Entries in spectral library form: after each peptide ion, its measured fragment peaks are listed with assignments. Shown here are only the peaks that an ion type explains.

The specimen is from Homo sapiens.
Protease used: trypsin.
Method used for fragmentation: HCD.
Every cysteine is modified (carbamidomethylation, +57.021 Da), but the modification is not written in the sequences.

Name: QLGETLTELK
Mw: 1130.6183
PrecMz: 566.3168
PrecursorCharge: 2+
data:
  - [101.071, 12, "a1"]
  - [102.055, 30, "imm. E"]
  - [129.102, 54, "y1-H2O"]
  - [130.086, 29, "y1-NH3"]
  - [147.113, 51, "y1"]
  - [159.077, 10, "int GE-CO"]
  - [187.071, 48, "int GE"]
  - [187.144, 7, "int TL-CO"]
  - [197.128, 58, "int TL-H2O"]
  - [213.087, 6, "int ET-H2O"]
  - [214.155, 58, "a2"]
  - [215.139, 7, "int TL"]
  - [224.139, 17, "b2-H2O"]
  - [225.123, 21, "b2-NH3"]
  - [231.098, 8, "int ET"]
  - [242.149, 13, "b2"]
  - [242.186, 5, "y2-H2O"]
  - [260.196, 42, "y2"]
  - [270.108, 9, "int GET-H2O"]
  - [281.161, 4, "b3-H2O"]
  - [282.145, 4, "b3-NH3"]
  - [288.118, 9, "int GET"]
  - [326.173, 4, "int ETL-H2O"]
  - [343.708, 5, "y6-H2O^2+"]
  - [344.178, 6, "int ETL"]
  - [371.228, 12, "y3-H2O"]
  - [389.240, 13, "y3"]
  - [410.203, 6, "b4-H2O"]
  - [411.191, 4, "b4-NH3"]
  - [436.740, 7, "y8-H2O^2+"]
  - [445.230, 5, "int ETLT"]
  - [490.286, 43, "y4"]
  - [511.254, 4, "b5-H2O"]
  - [512.234, 13, "b5-NH3"]
  - [557.310, 100, "parent-H2O^2+"]
  - [603.372, 28, "y5"]
  - [624.340, 4, "b6-H2O"]
  - [686.411, 4, "y6-H2O"]
  - [704.418, 62, "y6"]
  - [725.386, 4, "b7-H2O"]
  - [726.369, 6, "b7-NH3"]
  - [815.450, 6, "y7-H2O"]
  - [833.460, 8, "y7"]
  - [854.420, 24, "b8-H2O"]
  - [872.467, 12, "y8-H2O"]
  - [890.482, 86, "y8"]
  - [967.512, 7, "b9-H2O"]
  - [1003.564, 11, "y9"]
Confidence: 99%

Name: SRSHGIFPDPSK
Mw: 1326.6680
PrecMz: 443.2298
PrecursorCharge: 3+
data:
  - [110.071, 19, "imm. H"]
  - [120.081, 100, "imm. F"]
  - [129.102, 33, "y1-H2O"]
  - [130.086, 22, "y1-NH3"]
  - [143.118, 5, "int GI-CO"]
  - [147.113, 35, "y1"]
  - [157.097, 6, "y3-H2O^2+"]
  - [171.113, 3, "int GI"]
  - [185.092, 12, "int PS"]
  - [195.088, 3, "int HG"]
  - [213.087, 22, "int PD"]
  - [216.134, 6, "y2-H2O"]
  - [234.144, 19, "y2"]
  - [234.619, 18, "b4^2+"]
  - [263.130, 39, "b5^2+"]
  - [272.142, 4, "y5^2+"]
  - [313.187, 12, "y3-H2O"]
  - [319.671, 27, "b6^2+"]
  - [331.198, 79, "y3"]
  - [345.675, 4, "y6^2+"]
  - [360.156, 12, "int FPD"]
  - [393.206, 15, "b7^2+"]
  - [428.213, 3, "y4-H2O"]
  - [468.230, 7, "b4"]
  - [497.255, 3, "a5"]
  - [499.246, 13, "b9^2+"]
  - [525.253, 45, "b5"]
  - [543.278, 30, "y5"]
  - [610.341, 17, "a6"]
  - [638.337, 32, "b6"]
  - [672.329, 3, "y6-H2O"]
  - [690.345, 15, "y6"]
  - [757.410, 8, "a7"]
  - [785.402, 21, "b7"]
  - [997.482, 4, "b9"]
Confidence: 99%

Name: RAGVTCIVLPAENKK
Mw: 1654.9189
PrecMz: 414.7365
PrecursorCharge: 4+
data:
  - [102.055, 5, "imm. E"]
  - [129.102, 51, "y1-H2O"]
  - [130.086, 15, "y1-NH3"]
  - [133.043, 40, "imm. C(cam)"]
  - [147.112, 21, "y1"]
  - [234.140, 14, "b5-H2O^2+"]
  - [243.145, 12, "b5^2+"]
  - [275.208, 7, "y2"]
  - [285.167, 34, "b3"]
  - [298.139, 6, "int PAE"]
  - [334.689, 6, "y6-H2O^2+"]
  - [343.695, 68, "y6^2+"]
  - [356.241, 41, "a4"]
  - [373.189, 16, "int CIV"]
  - [375.169, 5, "int TCI"]
  - [384.234, 73, "b4"]
  - [389.250, 10, "y3"]
  - [400.235, 13, "y7^2+"]
  - [412.182, 8, "int PAEN"]
  - [441.254, 6, "y8-NH3^2+"]
  - [457.287, 11, "a5"]
  - [467.272, 31, "b5-H2O"]
  - [485.281, 29, "b5"]
  - [500.284, 5, "y4-H2O"]
  - [518.295, 12, "y4"]
  - [540.278, 15, "int PAENK"]
  - [589.327, 22, "y5"]
  - [617.320, 10, "a6"]
  - [627.305, 6, "b6-H2O"]
  - [645.313, 28, "b6"]
  - [686.382, 100, "y6"]
  - [740.386, 6, "b7-H2O"]
  - [758.391, 5, "b7"]
  - [799.463, 28, "y7"]
  - [898.538, 15, "y8"]
Confidence: 99%

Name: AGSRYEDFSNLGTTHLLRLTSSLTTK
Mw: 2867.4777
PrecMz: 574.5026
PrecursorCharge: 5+
data:
  - [101.071, 14, "a2"]
  - [102.055, 7, "imm. E"]
  - [110.071, 18, "imm. H"]
  - [116.071, 5, "y2-NH3^2+"]
  - [120.081, 100, "imm. F"]
  - [129.066, 11, "b2"]
  - [129.102, 30, "y1-H2O"]
  - [130.086, 14, "y1-NH3"]
  - [136.076, 27, "imm. Y"]
  - [147.113, 24, "y1"]
  - [200.139, 15, "int NL-CO"]
  - [202.082, 19, "int SN"]
  - [228.134, 8, "int NL"]
  - [235.108, 14, "int FS"]
  - [248.159, 8, "y2"]
  - [275.171, 5, "y5^2+"]
  - [349.207, 6, "y3"]
  - [390.168, 5, "b7^2+"]
  - [457.275, 7, "y12^3+"]
  - [490.959, 6, "y13^3+"]
  - [524.643, 7, "y14^3+"]
  - [543.650, 23, "y15^3+"]
  - [560.335, 6, "y10^2+"]
  - [581.345, 17, "y16^3+"]
  - [616.882, 12, "y11^2+"]
  - [619.359, 10, "y17^3+"]
  - [621.630, 8, "b17^3+"]
  - [648.369, 9, "y18^3+"]
  - [664.301, 9, "b6"]
  - [685.414, 17, "y12^2+"]
  - [735.935, 16, "y13^2+"]
  - [737.394, 5, "y7"]
  - [779.330, 48, "b7"]
  - [786.464, 17, "y14^2+"]
  - [805.963, 10, "y15-H2O^2+"]
  - [814.968, 68, "y15^2+"]
  - [871.515, 16, "y16^2+"]
  - [926.391, 8, "b8"]
  - [928.524, 6, "y17^2+"]
  - [1013.424, 5, "b9"]
  - [1127.460, 5, "b10"]
Confidence: 99%

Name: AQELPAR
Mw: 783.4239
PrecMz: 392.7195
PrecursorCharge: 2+
data:
  - [101.071, 6, "imm. Q"]
  - [102.055, 8, "imm. E"]
  - [157.108, 4, "y1-H2O"]
  - [158.092, 7, "y1-NH3"]
  - [169.097, 9, "int PA"]
  - [172.108, 11, "a2"]
  - [175.119, 58, "y1"]
  - [183.077, 34, "b2-NH3"]
  - [200.103, 34, "b2"]
  - [229.130, 7, "y2-NH3"]
  - [246.156, 7, "y2"]
  - [312.119, 5, "b3-NH3"]
  - [326.182, 16, "y3-NH3"]
  - [329.146, 11, "b3"]
  - [343.209, 50, "y3"]
  - [348.195, 12, "y6-H2O^2+"]
  - [456.292, 34, "y4"]
  - [567.324, 10, "y5-H2O"]
  - [585.336, 100, "y5"]
  - [696.367, 35, "y6-NH3"]
Confidence: 99%

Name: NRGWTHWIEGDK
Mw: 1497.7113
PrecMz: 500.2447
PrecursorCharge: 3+
data:
  - [102.055, 15, "imm. E"]
  - [110.072, 100, "imm. H"]
  - [129.102, 91, "y1-H2O"]
  - [130.086, 42, "y1-NH3"]
  - [147.113, 60, "y1"]
  - [159.092, 49, "imm. W"]
  - [319.161, 23, "y3"]
  - [367.674, 6, "b6-H2O^2+"]
  - [376.683, 29, "b6^2+"]
  - [430.193, 10, "y4-H2O"]
  - [442.712, 12, "y7^2+"]
  - [448.203, 24, "y4"]
  - [469.721, 31, "b7^2+"]
  - [494.570, 10, "parent-NH3^3+"]
  - [514.246, 7, "b4"]
  - [526.262, 7, "b8^2+"]
  - [561.287, 28, "y5"]
  - [587.306, 9, "a5"]
  - [590.782, 9, "b9^2+"]
  - [597.284, 10, "b5-H2O"]
  - [615.299, 38, "b5"]
  - [747.365, 31, "y6"]
  - [752.357, 40, "b6"]
Confidence: 99%